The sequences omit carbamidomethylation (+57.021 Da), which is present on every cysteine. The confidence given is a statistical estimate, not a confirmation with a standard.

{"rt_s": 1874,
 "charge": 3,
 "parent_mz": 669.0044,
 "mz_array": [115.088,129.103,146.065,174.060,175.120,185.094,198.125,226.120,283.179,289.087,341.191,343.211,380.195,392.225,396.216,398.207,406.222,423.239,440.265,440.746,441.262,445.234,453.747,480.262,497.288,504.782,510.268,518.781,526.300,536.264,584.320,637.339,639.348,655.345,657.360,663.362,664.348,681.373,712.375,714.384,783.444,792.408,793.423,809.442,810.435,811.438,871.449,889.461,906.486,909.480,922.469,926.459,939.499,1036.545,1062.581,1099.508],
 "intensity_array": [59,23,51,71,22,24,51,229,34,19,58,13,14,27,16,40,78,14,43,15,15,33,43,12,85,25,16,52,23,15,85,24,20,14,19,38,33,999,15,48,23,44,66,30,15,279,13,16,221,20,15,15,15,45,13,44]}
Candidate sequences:
* [+42.0106]-MDPGKDKEGVPQPSGPPAR, confident
Calculated monoisotopic mass: 2003.9735 Da | Share of listed intensity explained: 71% | Bonds covered: 11 of 18 | Order taken from the database: G4-E8, G9-V10, P11-Q12, P17-A18
Annotation:
681.373: y(7)
226.120: int PQ
906.486: y(9)
497.288: y(5)
584.320: y(6)
174.060: b(1)
341.191: y(7)++
146.065: a(1)
198.125: int PQ-CO
792.408: y(8)-NH3
1099.508: b(10)
453.747: y(9)++
440.265: y(4)
398.207: int DPGK
663.362: y(7)-H2O
283.179: int PGK
664.348: y(7)-NH3
445.234: y(9)-NH3++
185.094: int PS
526.300: int PGKDK
175.120: y(1)
289.087: b(2)
396.216: y(8)-H2O++
889.461: y(9)-NH3
810.435: y(16)++
655.345: int PGKDKE
423.239: y(4)-NH3
343.211: y(3)
1062.581: y(11)
480.262: y(5)-NH3

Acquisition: The material is from Homo sapiens. Enzyme: trypsin. The experiment used HCD for fragmentation.